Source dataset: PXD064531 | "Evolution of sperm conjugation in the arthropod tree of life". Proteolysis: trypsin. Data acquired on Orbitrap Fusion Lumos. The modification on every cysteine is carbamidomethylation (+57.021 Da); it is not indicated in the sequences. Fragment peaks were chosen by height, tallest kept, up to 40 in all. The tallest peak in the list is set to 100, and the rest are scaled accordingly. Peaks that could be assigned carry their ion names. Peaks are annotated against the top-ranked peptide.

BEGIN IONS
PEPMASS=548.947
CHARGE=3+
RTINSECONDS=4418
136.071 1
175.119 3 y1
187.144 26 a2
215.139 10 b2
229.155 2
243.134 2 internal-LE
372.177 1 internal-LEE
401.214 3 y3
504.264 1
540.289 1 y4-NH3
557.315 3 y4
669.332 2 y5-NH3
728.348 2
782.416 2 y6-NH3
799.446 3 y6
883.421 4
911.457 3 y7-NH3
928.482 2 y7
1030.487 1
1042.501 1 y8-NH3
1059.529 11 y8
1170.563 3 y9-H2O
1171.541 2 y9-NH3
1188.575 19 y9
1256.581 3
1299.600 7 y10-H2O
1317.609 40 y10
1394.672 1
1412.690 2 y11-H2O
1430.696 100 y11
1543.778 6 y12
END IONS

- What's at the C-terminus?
  Arginine [R].

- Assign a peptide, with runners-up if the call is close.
  TLLEEMEIERPER [99%]